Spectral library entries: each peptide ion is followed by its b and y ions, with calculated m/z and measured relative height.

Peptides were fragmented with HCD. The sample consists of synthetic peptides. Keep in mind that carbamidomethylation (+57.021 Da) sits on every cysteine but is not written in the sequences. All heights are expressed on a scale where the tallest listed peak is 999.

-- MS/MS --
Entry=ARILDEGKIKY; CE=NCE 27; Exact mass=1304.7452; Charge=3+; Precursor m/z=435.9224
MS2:
* 182.081 -> 330 = y1
* 228.146 -> 50 = b2
* 276.181 -> 30 = y4^2+
* 285.174 -> 50 = b5^2+
* 304.692 -> 470 = y5^2+
* 310.176 -> 90 = y2
* 341.230 -> 110 = b3
* 349.695 -> 20 = b6^2+
* 369.213 -> 450 = y6^2+
* 423.260 -> 150 = y3
* 426.727 -> 40 = y7^2+
* 442.253 -> 40 = b8^2+
* 454.314 -> 140 = b4
* 483.269 -> 10 = y8^2+
* 498.795 -> 140 = b9^2+
* 539.811 -> 20 = y9^2+
* 551.355 -> 50 = y4
* 562.843 -> 380 = b10^2+
* 569.341 -> 999 = b5
* 608.377 -> 170 = y5
* 698.383 -> 340 = b6
* 737.419 -> 80 = y6
* 755.405 -> 140 = b7
* 852.446 -> 50 = y7
* 883.500 -> 90 = b8
* 996.584 -> 70 = b9

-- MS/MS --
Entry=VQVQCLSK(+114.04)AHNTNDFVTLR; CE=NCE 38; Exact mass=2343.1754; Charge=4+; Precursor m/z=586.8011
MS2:
* 175.119 -> 410 = y1
* 228.134 -> 999 = b2
* 288.203 -> 150 = y2
* 327.203 -> 150 = b3
* 389.251 -> 959 = y3
* 455.261 -> 60 = b4
* 488.319 -> 829 = y4
* 608.807 -> 130 = y10^2+
* 615.292 -> 50 = b5
* 635.388 -> 440 = y5
* 644.326 -> 50 = y11^2+
* 750.414 -> 190 = y6
* 765.395 -> 90 = y12^2+
* 808.911 -> 230 = y13^2+
* 864.457 -> 150 = y7
* 865.453 -> 130 = y14^2+
* 945.468 -> 130 = y15^2+
* 965.505 -> 180 = y8
* 1079.548 -> 310 = y9
* 1216.607 -> 150 = y10
* 1287.644 -> 130 = y11

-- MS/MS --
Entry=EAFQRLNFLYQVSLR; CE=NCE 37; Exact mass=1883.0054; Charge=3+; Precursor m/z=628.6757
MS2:
* 175.119 -> 190 = y1
* 201.087 -> 50 = b2
* 288.203 -> 40 = y2
* 375.235 -> 220 = y3
* 474.303 -> 400 = y4
* 503.759 -> 20 = b8^2+
* 513.293 -> 10 = y8^2+
* 602.362 -> 509 = y5
* 632.315 -> 20 = b5
* 704.907 -> 60 = y11^2+
* 745.399 -> 20 = b6
* 765.425 -> 999 = y6
* 768.936 -> 110 = y12^2+
* 842.470 -> 330 = y13^2+
* 859.442 -> 210 = b7
* 877.989 -> 60 = y14^2+
* 878.509 -> 250 = y7
* 1006.510 -> 190 = b8
* 1025.578 -> 70 = y8
* 1119.595 -> 90 = b9
* 1139.621 -> 20 = y9
* 1252.705 -> 10 = y10
* 1282.658 -> 10 = b10

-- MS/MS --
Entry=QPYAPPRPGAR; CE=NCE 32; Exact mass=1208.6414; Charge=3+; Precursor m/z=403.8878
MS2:
* 175.119 -> 130 = y1
* 200.619 -> 30 = y4^2+
* 278.669 -> 30 = y5^2+
* 303.178 -> 20 = y3
* 327.196 -> 130 = y6^2+
* 375.722 -> 999 = y7^2+
* 400.230 -> 230 = y4
* 411.241 -> 360 = y8^2+
* 492.772 -> 529 = y9^2+
* 518.272 -> 20 = b10^2+
* 541.299 -> 70 = y10^2+
* 750.437 -> 30 = y7
* 810.426 -> 20 = b7

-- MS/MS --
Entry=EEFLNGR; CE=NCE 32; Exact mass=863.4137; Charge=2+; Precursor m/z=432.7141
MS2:
* 175.119 -> 130 = y1
* 230.137 -> 10 = y4^2+
* 232.140 -> 270 = y2
* 259.092 -> 150 = b2
* 303.672 -> 20 = y5^2+
* 346.183 -> 999 = y3
* 459.267 -> 789 = y4
* 606.336 -> 819 = y5
* 735.378 -> 70 = y6

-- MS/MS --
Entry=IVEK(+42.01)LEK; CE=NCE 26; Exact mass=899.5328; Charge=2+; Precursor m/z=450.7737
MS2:
* 147.113 -> 70 = y1
* 213.160 -> 230 = b2
* 276.155 -> 30 = y2
* 389.239 -> 60 = y3
* 394.232 -> 70 = y6^2+
* 512.308 -> 20 = b4
* 559.345 -> 100 = y4
* 688.388 -> 999 = y5
* 787.456 -> 559 = y6

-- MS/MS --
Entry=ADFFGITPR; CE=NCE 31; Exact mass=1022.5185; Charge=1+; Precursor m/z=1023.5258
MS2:
* 175.119 -> 30 = y1
* 272.172 -> 160 = y2
* 334.140 -> 80 = b3
* 373.219 -> 50 = y3
* 538.230 -> 180 = b5
* 651.314 -> 40 = b6
* 752.361 -> 60 = b7
* 837.462 -> 999 = y7